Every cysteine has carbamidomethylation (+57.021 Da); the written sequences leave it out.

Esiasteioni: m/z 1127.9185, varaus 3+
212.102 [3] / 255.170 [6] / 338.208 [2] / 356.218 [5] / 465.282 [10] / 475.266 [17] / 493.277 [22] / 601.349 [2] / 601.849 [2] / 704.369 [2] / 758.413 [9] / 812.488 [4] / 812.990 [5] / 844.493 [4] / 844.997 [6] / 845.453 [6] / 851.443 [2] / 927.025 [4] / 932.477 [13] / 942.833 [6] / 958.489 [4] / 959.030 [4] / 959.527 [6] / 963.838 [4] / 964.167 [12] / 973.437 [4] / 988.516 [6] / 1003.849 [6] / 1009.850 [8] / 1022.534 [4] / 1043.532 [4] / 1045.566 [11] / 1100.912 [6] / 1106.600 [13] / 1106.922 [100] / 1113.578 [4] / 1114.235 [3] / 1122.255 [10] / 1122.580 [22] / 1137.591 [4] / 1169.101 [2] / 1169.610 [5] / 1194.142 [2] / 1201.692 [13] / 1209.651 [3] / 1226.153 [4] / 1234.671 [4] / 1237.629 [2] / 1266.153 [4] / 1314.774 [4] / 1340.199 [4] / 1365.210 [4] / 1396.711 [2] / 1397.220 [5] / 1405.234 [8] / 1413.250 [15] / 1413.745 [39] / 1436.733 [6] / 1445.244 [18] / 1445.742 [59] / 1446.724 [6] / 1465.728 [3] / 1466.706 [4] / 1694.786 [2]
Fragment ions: nothing assigned
Putative peptide: no peptide assigned

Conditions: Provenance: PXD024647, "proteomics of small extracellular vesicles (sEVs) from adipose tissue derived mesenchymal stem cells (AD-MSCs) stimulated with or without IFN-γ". The biological source of the sample is Homo sapiens. The sample: strain: adipose tissue-derived mesenchymal stem cells (passage 4); material: small extracellular vesicles from culture supernatant; treatment: none (control); medium: serum-free advanced DMEM with GlutaMAX; time: 48 h conditioning; extract: ultracentrifugation-enriched small extracellular vesicles, tryptic digest. Proteolysis: trypsin. What were the spectra measured on? Q Exactive HF.